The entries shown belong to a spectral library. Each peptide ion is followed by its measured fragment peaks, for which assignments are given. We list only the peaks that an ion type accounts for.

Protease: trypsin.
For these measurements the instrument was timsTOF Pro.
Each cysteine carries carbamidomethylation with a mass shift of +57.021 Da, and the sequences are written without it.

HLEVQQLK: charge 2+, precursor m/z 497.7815
251.148 <158> b2
357.173 <163> int EVQ
362.180 <534> b3-18
368.188 <266> b6^2+
371.228 <516> y3-17
380.187 <1000> b3
451.261 <617> a4
479.257 <763> b4
516.315 <152> y4
607.313 <934> b5
615.383 <325> y5
707.378 <253> a6
718.349 <237> b6-17
735.375 <284> b6
744.415 <646> y6
840.479 <385> y7-17
857.514 <257> y7
Certainty: almost certain, 99%

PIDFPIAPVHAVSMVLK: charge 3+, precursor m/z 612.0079
326.167 <406> b3
442.748 <329> y8^2+
445.243 <460> a4
473.234 <854> b4
576.330 <496> y11^2+
629.347 <274> b12^2+
681.396 <944> y13^2+
729.378 <201> b14-18^2+
747.438 <693> y7
812.441 <266> y15^2+
812.937 <379> y15^2+ isotope
868.976 <201> y16^2+
884.489 <1000> y8
1080.632 <305> y10
Certainty: almost certain, 99%

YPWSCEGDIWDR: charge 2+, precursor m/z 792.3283
261.120 <226> b2
290.140 <147> y2
447.196 <164> b3
476.224 <156> y3
589.301 <1000> y4
662.275 <126> y10^2+
662.776 <146> y10^2+ isotope
702.290 <170> y11-17^2+
710.790 <938> y11^2+
783.821 <131> p-17^2+
890.392 <165> y7
891.401 <186> y7 isotope
995.356 <157> b8
1137.453 <200> y9
1138.447 <231> y9 isotope
1323.530 <359> y10
Certainty: almost certain, 99%

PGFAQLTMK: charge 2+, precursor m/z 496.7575
278.153 <405> y2
373.180 <239> b4
492.280 <700> y4
501.239 <719> b5
602.329 <329> y5-18
603.308 <180> y5-17
614.321 <211> b6
620.341 <446> y5
691.385 <121> y6
697.354 <225> b7-18
821.434 <129> y7-17
838.442 <260> y7
877.454 <164> y8-18
895.461 <1000> y8
Certainty: almost certain, 99%